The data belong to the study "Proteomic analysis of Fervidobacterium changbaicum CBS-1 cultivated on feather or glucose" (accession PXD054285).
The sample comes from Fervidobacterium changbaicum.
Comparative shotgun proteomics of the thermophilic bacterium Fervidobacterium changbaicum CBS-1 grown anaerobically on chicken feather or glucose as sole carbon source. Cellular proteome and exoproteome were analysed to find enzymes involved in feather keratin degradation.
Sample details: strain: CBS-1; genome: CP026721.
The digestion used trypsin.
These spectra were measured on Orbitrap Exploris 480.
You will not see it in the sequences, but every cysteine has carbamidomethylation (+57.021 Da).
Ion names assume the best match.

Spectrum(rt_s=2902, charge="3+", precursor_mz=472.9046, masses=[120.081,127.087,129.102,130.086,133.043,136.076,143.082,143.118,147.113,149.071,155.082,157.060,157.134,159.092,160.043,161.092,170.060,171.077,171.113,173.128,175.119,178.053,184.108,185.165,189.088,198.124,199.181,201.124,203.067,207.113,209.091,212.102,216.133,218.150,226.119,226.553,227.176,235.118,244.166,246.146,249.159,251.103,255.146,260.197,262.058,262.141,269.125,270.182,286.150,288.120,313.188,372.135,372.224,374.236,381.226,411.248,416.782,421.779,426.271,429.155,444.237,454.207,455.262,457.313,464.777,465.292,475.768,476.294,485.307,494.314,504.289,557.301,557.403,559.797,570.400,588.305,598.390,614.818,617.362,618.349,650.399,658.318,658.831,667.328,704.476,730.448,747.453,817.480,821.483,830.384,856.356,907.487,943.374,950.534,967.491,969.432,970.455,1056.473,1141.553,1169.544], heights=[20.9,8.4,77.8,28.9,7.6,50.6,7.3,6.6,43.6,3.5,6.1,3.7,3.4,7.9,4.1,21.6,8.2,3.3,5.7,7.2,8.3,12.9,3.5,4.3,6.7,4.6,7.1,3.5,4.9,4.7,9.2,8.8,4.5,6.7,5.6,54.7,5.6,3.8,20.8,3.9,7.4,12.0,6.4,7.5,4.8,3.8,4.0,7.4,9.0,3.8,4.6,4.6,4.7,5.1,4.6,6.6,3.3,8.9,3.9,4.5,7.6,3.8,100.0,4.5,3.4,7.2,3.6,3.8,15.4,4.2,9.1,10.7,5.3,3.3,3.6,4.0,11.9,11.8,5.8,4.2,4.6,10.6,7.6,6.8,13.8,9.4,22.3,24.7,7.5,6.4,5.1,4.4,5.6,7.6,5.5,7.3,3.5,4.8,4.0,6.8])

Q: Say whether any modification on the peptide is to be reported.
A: Nope.

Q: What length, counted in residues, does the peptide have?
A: 11 residues.

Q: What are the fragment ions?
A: y1-H2O 129.10, y1-NH3 130.09, imm(Y) 136.08, y1 147.11, a2 161.09, b2-H2O 171.08, b2 189.09, y2 260.20, y6^2 411.25, y7^2 475.77, y4-NH3 485.31, y8^2 557.30, y9^2 614.82, y10^2 658.32, y6 821.48, y7 950.53

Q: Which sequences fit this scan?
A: TSDYEYRELLK
Match confidence: 99%
Other possibilities: none close

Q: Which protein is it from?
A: phosphoenolpyruvate carboxykinase (ATP) (CBS1_06525, A0AAE5XC84), residues 495 to 505.